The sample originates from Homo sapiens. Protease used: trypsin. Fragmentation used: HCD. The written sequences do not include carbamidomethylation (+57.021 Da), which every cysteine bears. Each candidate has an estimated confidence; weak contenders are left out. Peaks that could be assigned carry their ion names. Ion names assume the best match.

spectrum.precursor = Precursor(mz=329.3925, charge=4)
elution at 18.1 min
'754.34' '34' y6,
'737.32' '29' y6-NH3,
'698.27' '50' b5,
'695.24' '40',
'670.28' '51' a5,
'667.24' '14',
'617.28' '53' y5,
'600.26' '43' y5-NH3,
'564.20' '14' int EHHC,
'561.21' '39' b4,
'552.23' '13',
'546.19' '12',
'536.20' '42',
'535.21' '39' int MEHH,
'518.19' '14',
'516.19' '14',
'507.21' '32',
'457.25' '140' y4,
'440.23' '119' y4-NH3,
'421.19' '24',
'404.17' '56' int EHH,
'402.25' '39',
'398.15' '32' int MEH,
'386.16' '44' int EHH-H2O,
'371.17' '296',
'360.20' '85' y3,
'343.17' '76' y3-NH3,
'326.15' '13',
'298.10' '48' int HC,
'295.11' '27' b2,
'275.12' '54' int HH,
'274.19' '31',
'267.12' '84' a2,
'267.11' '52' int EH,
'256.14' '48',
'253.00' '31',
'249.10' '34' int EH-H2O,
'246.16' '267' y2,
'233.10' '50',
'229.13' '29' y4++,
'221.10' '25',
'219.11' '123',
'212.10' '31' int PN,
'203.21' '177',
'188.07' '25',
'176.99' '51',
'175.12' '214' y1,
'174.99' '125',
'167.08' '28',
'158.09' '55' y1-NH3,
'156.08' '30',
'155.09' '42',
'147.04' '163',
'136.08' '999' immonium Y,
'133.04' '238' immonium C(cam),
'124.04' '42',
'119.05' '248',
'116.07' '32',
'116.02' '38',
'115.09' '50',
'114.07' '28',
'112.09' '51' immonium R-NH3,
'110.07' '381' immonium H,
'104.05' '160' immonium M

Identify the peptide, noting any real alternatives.
YMEHHCPNAR
P(correct): 0.99
Lower-ranked matches: none

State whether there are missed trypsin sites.
No, none.

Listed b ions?
b2, b4 and b5.